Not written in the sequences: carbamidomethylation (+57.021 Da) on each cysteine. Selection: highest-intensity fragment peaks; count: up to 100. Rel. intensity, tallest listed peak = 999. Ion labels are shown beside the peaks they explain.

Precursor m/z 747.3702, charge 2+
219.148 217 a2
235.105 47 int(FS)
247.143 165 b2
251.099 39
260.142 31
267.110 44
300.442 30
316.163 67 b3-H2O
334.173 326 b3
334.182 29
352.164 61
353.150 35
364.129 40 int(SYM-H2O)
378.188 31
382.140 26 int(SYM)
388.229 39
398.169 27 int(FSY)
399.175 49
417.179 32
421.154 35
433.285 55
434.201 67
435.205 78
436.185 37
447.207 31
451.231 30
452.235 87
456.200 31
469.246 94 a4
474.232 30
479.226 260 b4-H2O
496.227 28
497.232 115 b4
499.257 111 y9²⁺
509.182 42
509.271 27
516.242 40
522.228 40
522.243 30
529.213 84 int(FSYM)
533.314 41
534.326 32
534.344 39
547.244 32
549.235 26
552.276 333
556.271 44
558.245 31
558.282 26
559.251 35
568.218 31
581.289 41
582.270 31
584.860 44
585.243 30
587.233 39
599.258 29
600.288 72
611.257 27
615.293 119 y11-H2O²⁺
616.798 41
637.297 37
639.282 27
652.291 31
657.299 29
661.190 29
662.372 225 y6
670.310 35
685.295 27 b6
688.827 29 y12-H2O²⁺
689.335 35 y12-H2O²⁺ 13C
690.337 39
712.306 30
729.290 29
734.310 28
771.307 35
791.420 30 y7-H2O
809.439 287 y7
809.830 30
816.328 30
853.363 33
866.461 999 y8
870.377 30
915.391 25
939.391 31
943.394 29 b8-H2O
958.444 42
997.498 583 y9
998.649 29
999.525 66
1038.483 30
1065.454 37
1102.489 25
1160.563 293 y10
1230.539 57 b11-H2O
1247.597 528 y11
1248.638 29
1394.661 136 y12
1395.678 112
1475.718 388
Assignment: VFSYMGFETSVVK
Certainty: almost certain, 99%
Could also be: n/a
Elemental formula: C70H104N14O20S | Mass error: -0.9 ppm | Matched intensity: 59% | Cleavages seen: 7 of 12 | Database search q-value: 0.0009 | Species: Flavobacterium johnsoniae | Peptide ends: one end was not made by the enzyme | Order not fixed by the main ion series: E8-K13

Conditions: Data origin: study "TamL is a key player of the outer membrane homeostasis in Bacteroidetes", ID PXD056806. The sample material stems from Flavobacterium johnsoniae. Proteins were cut into peptides with trypsin. Which instrument? timsTOF Pro.